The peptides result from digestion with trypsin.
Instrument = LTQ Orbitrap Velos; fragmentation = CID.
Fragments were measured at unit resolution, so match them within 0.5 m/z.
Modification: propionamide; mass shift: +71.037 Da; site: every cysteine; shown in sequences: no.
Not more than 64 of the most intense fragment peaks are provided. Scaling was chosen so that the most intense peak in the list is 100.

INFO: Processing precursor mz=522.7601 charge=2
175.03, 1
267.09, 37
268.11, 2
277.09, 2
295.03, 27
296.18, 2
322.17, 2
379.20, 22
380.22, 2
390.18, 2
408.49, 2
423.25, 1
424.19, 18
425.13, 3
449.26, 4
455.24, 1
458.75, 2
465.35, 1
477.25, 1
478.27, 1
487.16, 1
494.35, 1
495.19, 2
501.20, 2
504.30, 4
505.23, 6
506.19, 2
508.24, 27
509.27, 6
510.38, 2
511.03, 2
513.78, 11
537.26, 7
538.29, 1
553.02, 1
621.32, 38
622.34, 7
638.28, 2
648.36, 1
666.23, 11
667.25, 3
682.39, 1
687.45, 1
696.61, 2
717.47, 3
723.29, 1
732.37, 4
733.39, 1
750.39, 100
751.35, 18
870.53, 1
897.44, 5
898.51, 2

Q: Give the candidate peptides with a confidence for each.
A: FFELEGFR - confident, 99%

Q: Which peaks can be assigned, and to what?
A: 267.09 is a2; 295.03 is b2; 322.17 is y2; 379.20 is y3; 380.22 is y3 13C; 424.19 is b3; 425.13 is b3 13C; 449.26 is y7^2+; 508.24 is y4; 513.78 is precursor-H2O^2+; 537.26 is b4; 538.29 is b4 13C; 621.32 is y5; 622.34 is y5 13C; 638.28 is a5; 666.23 is b5; 667.25 is b5 13C; 732.37 is y6-H2O; 750.39 is y6; 751.35 is y6 13C; 897.44 is y7; 898.51 is y7 13C

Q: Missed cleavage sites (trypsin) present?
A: Zero missed sites.